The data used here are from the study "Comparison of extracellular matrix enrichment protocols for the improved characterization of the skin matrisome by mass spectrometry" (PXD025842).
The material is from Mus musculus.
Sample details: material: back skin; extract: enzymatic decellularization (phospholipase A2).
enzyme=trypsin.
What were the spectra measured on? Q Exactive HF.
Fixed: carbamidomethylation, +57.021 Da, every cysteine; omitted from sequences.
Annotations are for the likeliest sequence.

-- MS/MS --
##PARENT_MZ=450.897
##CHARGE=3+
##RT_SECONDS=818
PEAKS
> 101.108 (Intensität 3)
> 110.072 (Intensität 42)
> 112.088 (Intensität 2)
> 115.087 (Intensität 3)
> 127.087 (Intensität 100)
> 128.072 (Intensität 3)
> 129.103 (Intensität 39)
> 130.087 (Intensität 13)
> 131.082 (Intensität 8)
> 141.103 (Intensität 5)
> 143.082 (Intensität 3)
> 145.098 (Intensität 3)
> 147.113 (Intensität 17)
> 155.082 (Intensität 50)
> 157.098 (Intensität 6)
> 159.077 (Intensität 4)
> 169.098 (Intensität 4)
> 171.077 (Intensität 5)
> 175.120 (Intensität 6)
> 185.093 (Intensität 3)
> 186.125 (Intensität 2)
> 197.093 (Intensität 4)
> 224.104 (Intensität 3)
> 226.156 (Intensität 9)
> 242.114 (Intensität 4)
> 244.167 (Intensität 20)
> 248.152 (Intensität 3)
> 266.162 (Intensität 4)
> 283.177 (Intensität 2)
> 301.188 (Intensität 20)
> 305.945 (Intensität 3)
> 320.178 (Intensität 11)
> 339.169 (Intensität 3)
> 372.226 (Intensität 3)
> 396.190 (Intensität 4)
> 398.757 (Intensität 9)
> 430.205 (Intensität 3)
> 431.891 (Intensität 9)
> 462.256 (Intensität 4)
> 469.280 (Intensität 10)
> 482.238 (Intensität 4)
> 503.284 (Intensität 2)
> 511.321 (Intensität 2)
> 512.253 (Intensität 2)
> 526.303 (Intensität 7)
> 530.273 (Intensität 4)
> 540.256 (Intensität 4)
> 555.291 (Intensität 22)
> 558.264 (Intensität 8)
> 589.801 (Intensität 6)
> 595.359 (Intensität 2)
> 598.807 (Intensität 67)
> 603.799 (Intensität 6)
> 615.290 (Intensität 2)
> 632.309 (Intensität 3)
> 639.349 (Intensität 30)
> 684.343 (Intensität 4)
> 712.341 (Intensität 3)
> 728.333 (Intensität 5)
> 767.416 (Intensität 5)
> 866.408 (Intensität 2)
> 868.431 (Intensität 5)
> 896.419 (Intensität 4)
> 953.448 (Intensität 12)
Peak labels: 101.108 imm K; 112.088 imm R-NH3; 127.087 a2; 129.103 y1-H2O; 130.087 y1-NH3; 141.103 internal PA-CO; 143.082 internal P[Oxidation]G-CO; 147.113 y1; 155.082 b2; 157.098 internal PS-CO; 169.098 internal PA; 171.077 internal P[Oxidation]G; 185.093 internal PS; 224.104 b3-H2O; 226.156 y2-H2O; 242.114 b3; 244.167 y2; 283.177 y3-H2O; 301.188 y3; 320.178 y7++; 339.169 internal AP[Oxidation]GP; 372.226 y4; 396.190 internal P[Oxidation]GPAG; 430.205 internal SGER; 431.891 y14+++; 462.256 y10++; 469.280 y5; 526.303 y6; 555.291 y12++; 589.801 y13-H2O++; 598.807 y13++; 639.349 y7; 684.343 a8; 712.341 b8; 767.416 y9
Top hit: GPSGERGAP[Oxidation]GPAGPK 90%
Mods: oxidation on P9
Theoretical neutral mass: 1349.6688 Da
Explained intensity: 75%
Cleavages seen: 12 of 14
From protein: Collagen alpha-1(I) chain (Col1a1, P11087)
Taxon: Mus musculus